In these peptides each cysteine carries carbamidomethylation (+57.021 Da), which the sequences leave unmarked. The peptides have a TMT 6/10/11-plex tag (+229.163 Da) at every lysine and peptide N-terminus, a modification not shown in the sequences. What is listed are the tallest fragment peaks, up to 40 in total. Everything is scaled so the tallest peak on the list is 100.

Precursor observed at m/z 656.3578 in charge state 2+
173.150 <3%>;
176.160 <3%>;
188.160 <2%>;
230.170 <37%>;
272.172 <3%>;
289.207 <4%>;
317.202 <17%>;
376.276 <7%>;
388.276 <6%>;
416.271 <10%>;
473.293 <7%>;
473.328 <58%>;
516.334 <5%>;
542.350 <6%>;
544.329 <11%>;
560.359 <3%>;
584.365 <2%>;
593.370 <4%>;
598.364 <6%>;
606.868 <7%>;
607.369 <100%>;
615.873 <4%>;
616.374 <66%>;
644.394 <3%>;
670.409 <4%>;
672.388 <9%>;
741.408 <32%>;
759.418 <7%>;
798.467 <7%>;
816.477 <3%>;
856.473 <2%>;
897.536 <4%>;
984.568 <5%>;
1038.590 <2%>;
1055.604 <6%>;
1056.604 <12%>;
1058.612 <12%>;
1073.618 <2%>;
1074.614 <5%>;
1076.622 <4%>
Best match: SVGAQS(ph)PK, 99%
Intensity explained: 67%
Source protein: Nucleolar and coiled-body phosphoprotein 1 (Nolc1, P41777)
Species: Rattus norvegicus
Fragment annotation:
| m/z | ion |
|---|---|
| 230.170 | tag ion |
| 289.207 | a1 |
| 317.202 | b1 |
| 376.276 | y1 |
| 388.276 | a2 |
| 416.271 | b2 |
| 473.293 | b3 |
| 473.328 | y2 |
| 516.334 | a4 |
| 542.350 | y3-98 |
| 544.329 | b4 |
| 607.369 | prec-98(2+) |
| 644.394 | a5 |
| 670.409 | y4-98 |
| 672.388 | b5 |
| 741.408 | b6-98 |
| 798.467 | y6-98 |
| 897.536 | y7-98 |

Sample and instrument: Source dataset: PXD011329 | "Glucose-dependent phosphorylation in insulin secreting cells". The sample was sourced from Rattus norvegicus. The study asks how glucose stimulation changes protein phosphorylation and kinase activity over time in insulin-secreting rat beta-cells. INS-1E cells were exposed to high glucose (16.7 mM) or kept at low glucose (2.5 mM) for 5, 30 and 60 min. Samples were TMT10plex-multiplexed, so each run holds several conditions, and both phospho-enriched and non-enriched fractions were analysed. Sample details: strain: INS-1E; material: cell lysate; medium: Krebs-Ringer bicarbonate HEPES buffer; extract: TiO2 phosphopeptide-enriched; multiplexed conditions: high glucose 16.7 mM and low glucose 2.5 mM at 5, 30 and 60 min. enzyme=trypsin. Run on LTQ Orbitrap Elite.